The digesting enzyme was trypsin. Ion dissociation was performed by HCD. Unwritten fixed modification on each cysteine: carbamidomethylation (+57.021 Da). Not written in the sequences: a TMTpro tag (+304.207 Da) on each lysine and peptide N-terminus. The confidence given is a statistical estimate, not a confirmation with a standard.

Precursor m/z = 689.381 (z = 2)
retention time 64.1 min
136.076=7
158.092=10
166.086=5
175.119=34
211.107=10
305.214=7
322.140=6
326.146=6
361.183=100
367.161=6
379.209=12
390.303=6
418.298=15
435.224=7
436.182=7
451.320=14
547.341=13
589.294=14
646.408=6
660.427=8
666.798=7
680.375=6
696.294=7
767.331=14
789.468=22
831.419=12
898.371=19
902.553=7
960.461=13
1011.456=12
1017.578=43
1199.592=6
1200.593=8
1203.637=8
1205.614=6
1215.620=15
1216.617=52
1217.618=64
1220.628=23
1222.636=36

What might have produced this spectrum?
IELELDGER
Posterior probability: 0.99

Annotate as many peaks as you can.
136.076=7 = ?
158.092=10 = y1-NH3
166.086=5 = ?
175.119=34 = y1
211.107=10 = ?
305.214=7 = tag ion
322.140=6 = ?
326.146=6 = ?
361.183=100 = y3
367.161=6 = ?
379.209=12 = ?
390.303=6 = a1
418.298=15 = b1
435.224=7 = ?
436.182=7 = ?
451.320=14 = ?
547.341=13 = b2
589.294=14 = y5
646.408=6 = ?
660.427=8 = b3
666.798=7 = ?
680.375=6 = parent-H2O²⁺
696.294=7 = ?
767.331=14 = ?
789.468=22 = b4
831.419=12 = y7
898.371=19 = ?
902.553=7 = b5
960.461=13 = y8
1011.456=12 = ?
1017.578=43 = b6
1199.592=6 = ?
1200.593=8 = ?
1203.637=8 = b8
1205.614=6 = ?
1215.620=15 = ?
1216.617=52 = ?
1217.618=64 = ?
1220.628=23 = ?
1222.636=36 = ?

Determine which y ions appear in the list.
y1, y3, y5, y7 and y8.

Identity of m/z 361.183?
The peak at m/z 361.183 is the ion y3, which here means the last 3 residues (GER), charge 1+.

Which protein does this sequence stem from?
Diacylglycerol kinase epsilon (Dgke, Q9R1C6), residues 424 to 432.